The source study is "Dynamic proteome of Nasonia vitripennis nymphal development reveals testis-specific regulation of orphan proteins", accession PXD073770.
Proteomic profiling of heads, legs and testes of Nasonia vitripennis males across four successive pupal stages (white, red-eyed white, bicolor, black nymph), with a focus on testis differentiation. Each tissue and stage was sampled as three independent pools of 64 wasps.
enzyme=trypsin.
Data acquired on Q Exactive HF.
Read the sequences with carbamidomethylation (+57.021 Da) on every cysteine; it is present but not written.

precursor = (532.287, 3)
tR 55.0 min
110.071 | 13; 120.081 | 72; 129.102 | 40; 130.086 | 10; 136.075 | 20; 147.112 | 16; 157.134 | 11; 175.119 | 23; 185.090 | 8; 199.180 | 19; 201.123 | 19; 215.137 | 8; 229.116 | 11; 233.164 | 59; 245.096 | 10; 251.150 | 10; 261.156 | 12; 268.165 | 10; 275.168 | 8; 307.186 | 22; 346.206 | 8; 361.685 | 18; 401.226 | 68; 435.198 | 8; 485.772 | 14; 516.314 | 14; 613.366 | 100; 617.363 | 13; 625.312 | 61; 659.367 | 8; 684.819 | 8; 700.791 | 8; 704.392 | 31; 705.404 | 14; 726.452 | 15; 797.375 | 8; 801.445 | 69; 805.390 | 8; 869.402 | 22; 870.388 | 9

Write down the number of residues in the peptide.
15 residues in total.

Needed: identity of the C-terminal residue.
It is lysine (K).

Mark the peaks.
| m/z | ion |
|---|---|
| 110.071 | imm(H) |
| 129.102 | y1-H2O+ |
| 130.086 | y1-NH3+ |
| 147.112 | y1+ |
| 201.123 | y2-NH3+ |
| 251.150 | b2+ |
| 268.165 | int IPG |
| 275.168 | y3+ |
| 307.186 | y7++ |
| 346.206 | y4+ |
| 361.685 | b6++ |
| 435.198 | b7++ |
| 485.772 | y10++ |
| 516.314 | y6+ |
| 613.366 | y7+ |
| 625.312 | b5+ |
| 726.452 | y8+ |
| 869.402 | b7+ |

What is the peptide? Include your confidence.
IHLM[+15.9949]NPM[+15.9949]IPGLAGAK (99%)